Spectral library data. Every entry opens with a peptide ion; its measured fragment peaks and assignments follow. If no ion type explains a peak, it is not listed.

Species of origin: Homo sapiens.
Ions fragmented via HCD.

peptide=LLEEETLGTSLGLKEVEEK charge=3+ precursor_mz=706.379
129.102 46 y1-H2O
130.087 17 y1-NH3
147.113 30 y1
199.181 100 a2
227.176 41 b2
258.145 22 y2-H2O
276.156 18 y2
342.131 14 int EET-H2O
356.220 9 b3
359.194 12 int LGTS
360.140 9 int EET
370.126 11 int EEE-H2O
388.136 9 int EEE
504.270 9 y4
616.842 12 y11^2
633.311 13 y5
645.354 27 y12^2
701.896 11 y13^2
874.494 10 y7
931.511 27 y8
1044.598 16 y9
1131.631 21 y10
1232.684 15 y11
1271.694 17 y12-H2O
1289.690 57 y12
1402.780 14 y13
P(correct): 0.99

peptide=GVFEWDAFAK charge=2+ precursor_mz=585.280
120.081 100 immonium F
129.102 52 a2
130.087 3 y1-NH3
147.113 7 y1
157.097 12 b2
159.092 8 immonium W
187.072 2 int DA
191.117 1 int AF-CO
200.139 1 y2-H2O
218.150 11 y2
219.113 3 int AF
249.123 34 int FE-CO
277.118 19 int FE
290.149 2 int AFA
298.119 2 int EW-H2O
302.112 7 int WD
304.165 6 b3
316.130 1 int EW
334.140 6 int DAF
360.670 2 y6-NH3^2
365.219 17 y3
373.150 11 int WDA
413.145 9 int EWD-H2O
431.158 2 int EWD
436.255 20 y4
520.220 3 int WDAF
551.280 18 y5
737.362 64 y6
848.393 6 y7-H2O
866.402 27 y7
1013.474 26 y8
P(correct): 0.90